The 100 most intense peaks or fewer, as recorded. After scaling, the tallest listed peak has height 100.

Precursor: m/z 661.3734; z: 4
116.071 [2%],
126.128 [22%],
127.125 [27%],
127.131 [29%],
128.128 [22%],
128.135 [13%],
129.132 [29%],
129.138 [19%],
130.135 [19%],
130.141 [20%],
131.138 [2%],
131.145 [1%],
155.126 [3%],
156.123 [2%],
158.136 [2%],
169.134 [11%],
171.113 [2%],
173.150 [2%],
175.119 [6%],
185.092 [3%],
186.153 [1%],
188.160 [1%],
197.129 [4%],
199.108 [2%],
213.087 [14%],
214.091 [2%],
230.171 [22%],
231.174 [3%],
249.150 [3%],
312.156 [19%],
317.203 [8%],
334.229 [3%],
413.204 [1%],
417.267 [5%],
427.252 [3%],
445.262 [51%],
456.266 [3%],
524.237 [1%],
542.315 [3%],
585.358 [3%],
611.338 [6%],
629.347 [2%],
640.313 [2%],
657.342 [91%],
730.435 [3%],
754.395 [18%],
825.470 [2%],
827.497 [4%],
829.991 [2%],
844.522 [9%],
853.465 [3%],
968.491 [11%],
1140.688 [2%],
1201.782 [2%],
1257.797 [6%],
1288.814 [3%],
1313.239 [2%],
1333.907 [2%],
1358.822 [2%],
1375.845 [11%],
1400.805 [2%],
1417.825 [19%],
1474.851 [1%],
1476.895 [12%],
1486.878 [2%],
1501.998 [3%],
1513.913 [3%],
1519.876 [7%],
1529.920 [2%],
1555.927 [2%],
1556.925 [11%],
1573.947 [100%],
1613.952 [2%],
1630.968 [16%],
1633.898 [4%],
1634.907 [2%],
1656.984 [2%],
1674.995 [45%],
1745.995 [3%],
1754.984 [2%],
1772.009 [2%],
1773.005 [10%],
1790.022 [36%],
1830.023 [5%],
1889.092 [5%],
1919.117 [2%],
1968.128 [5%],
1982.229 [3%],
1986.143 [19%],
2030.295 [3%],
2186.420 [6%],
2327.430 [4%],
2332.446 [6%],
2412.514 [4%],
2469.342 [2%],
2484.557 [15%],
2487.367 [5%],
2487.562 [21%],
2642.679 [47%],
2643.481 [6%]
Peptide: (tmt)-SQPDPVDTPTSSK(tmt)PQSK(tmt)R
Assignment confidence: confident, 99%
Lower-ranked matches: -
Molecular formula: C105[13C]12H195N28[15N]3O37
Precursor mass error: +0.0 ppm
Explained intensity: 76%
Cleavages seen: 14 of 17
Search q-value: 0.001
Protein match: Proliferation marker protein Ki-67 (MKI67, P46013)
Species: Homo sapiens
Residues the ladder does not order: P14-K17
Fragment ions:
ion	m/z
tag reporter	126.128
tag reporter	127.125
tag reporter	127.131
tag reporter	128.128
tag reporter	128.135
tag reporter	129.132
tag reporter	129.138
tag reporter	130.135
tag reporter	130.141
tag reporter	131.138
tag reporter	131.145
internal PV-CO	169.134
internal TP-CO	171.113
y1	175.119
internal PD-CO	185.092
internal PV	197.129
internal TP	199.108
internal PD	213.087
internal PD 13C	214.091
tag ion	230.171
tag ion 13C	231.174
internal DPV	312.156
b1	317.203
internal PVDT	413.204
a2	417.267
b2-H2O	427.252
b2	445.262
internal PDPVD	524.237
b3	542.315
a4	629.347
b4-NH3	640.313
b4	657.342
internal PTSSK(tmt)	730.435
b5	754.395
a6	825.470
y5-NH3	827.497
y5	844.522
b6	853.465
b7	968.491
y6	1201.782
y7	1288.814
y8-NH3	1358.822
y8	1375.845
y9	1476.895
y10-H2O	1555.927
y10-NH3	1556.925
y10	1573.947
y11-H2O	1656.984
y11	1674.995
y12-H2O	1772.009
y12-NH3	1773.005
y12	1790.022
y13	1889.092
y14-H2O	1968.128
y14	1986.143

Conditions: Sample from Homo sapiens. Sample details: strain: iPSC line with NKX2-1 GFP and SFTPC tdTomato reporters; material: iPSC-derived alveolar epithelial type 2 cells; genotype: doxycycline-inducible KRAS G12D in AAVS1; extract: whole proteome; tmt mix: doxycycline vs vehicle. The digesting enzyme was trypsin. The instrument was Q Exactive HF-X. The peak lists were processed by MaxQuant, which moves fragments of known charge to their 1+ m/z.